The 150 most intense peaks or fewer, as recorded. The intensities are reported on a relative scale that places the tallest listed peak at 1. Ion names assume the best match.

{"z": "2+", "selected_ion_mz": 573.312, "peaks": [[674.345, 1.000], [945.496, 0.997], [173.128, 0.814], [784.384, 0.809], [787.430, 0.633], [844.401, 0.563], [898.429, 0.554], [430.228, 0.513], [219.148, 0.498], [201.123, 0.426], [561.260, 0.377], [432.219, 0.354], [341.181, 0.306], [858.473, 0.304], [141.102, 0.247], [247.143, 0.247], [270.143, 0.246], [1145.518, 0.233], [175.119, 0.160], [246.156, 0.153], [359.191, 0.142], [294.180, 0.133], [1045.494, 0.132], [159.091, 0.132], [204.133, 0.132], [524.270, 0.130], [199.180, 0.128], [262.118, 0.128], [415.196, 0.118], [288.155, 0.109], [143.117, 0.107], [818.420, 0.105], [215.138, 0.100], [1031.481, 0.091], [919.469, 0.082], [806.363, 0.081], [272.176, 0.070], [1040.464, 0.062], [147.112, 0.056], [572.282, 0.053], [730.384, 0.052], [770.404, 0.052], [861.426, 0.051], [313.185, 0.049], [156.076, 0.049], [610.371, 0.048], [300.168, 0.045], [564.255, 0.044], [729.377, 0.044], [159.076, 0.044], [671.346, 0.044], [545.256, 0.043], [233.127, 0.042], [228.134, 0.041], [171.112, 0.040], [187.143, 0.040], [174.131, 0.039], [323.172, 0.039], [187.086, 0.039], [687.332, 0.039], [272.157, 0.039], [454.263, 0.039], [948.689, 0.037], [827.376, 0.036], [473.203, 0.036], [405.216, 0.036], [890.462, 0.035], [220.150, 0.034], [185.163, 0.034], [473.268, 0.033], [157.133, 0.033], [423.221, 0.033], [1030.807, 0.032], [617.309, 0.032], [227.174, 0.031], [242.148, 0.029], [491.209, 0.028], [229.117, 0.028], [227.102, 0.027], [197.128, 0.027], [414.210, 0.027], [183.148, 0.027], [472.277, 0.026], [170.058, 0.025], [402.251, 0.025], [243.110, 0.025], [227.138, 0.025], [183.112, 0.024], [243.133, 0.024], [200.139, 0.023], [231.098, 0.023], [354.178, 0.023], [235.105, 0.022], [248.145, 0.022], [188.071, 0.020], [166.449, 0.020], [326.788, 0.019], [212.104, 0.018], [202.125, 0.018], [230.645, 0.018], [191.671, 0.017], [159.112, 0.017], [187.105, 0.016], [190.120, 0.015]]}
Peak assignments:
175.12,y1 +R
246.16,y2 +A
432.22,y4 +GE
561.26,y5 +E
674.35,y6 +L
787.43,y7 +I
858.47,y8 +A
945.50,y9 +S
201.12,b2 +SL
288.16,b3 +S
359.19,b4 +A
472.28,b5 +I
414.21,y4-H2O
415.20,y4-NH3
770.40,y7-NH3
183.11,b2-H2O
270.14,b3-H2O
341.18,b4-H2O
454.26,b5-H2O
173.13,a2
159.08,internal SA
199.18,internal IL-CO
215.14,internal LE-CO
227.17,internal IL
243.13,internal LE
174.13,a2 isotope
202.13,b2 isotope
Ranking:
1. SLSAILEGEAR | 0.99
Modified residues: none | Molecular formula: C48H84N14O18 | Calculated mass: 1144.6088 Da | Bonds covered: 8 of 10 | Protein match: Oxysterol-binding protein-related protein 8 (OSBPL8, Q9BZF1)

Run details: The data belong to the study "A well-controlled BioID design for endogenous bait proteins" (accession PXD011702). Taxonomy: Homo sapiens. Protease: trypsin. The instrument was Q Exactive. The peak lists were processed by MaxQuant, which moves fragments of known charge to their 1+ m/z.